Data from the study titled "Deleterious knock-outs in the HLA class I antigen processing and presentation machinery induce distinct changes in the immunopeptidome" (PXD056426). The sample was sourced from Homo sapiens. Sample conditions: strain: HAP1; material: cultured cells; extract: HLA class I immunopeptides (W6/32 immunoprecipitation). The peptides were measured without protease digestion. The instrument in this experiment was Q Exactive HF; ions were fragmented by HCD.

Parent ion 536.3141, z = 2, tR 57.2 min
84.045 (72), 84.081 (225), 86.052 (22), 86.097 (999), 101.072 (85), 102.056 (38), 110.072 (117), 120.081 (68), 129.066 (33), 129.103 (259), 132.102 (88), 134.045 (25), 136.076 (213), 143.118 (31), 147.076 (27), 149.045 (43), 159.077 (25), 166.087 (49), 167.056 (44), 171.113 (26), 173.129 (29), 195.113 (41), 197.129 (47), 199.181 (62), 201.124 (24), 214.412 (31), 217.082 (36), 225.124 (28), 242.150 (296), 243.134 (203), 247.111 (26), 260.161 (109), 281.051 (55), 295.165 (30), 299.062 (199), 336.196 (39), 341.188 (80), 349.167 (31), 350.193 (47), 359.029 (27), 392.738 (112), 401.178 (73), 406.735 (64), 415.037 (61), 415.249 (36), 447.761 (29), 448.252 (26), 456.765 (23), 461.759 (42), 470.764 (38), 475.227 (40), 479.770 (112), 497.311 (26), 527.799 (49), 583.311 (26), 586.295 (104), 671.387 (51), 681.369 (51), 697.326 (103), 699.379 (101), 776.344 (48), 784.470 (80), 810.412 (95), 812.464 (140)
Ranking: {"TGRAEALIQL": 0.60, "REDGKIIQL": 0.25}
More than one peptide fits the precursor and some of the fragments.
Labelled peaks, taking the likeliest candidate: 132.102 y1, 260.161 y2, 159.077 b2, 586.295 b6, 699.379 b7, 350.193 b7 2+, 812.464 b8, 406.735 b8 2+, 470.764 b9 2+, 242.150 y2-H2O, 243.134 y2-NH3, 681.369 b7-H2O, 341.188 b7-H2O 2+, 461.759 b9-H2O 2+, 671.387 a7, 784.470 a8, 527.799 parent-NH3 2+, 84.045 imm(E-H2O), 86.097 imm(L/I), 101.072 imm(Q), 102.056 imm(E)